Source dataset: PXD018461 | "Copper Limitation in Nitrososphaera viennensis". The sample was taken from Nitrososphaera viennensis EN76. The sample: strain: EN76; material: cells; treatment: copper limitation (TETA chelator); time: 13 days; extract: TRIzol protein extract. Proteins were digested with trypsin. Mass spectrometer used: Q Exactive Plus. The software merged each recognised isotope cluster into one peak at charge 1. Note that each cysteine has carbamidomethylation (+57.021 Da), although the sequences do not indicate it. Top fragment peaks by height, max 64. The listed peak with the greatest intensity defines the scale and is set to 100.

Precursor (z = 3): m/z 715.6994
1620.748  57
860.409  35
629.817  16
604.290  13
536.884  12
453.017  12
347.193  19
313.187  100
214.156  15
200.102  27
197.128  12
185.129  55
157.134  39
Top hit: LAQLVSECGNKEVLEQAEK
Match probability: 90%
Modified residues: only the fixed ones; Chemical formula: C90H153N25O33S; Precursor mass error: -0.9 ppm; Share of listed intensity explained: 84%; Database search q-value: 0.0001; Taxon: Nitrososphaera viennensis; Neutral mass: 2144.076 Da; Order not shown by the fragments: L1-A2, S6-L14, E15-Q16, A17-K19
Peak identities: 347.19 (y_3), 604.29 (y_5), 1620.75 (y_14), 860.41 (y_15 2+), 185.13 (b_2), 313.19 (b_3), 157.13 (a_2), 200.10 (internal AQ)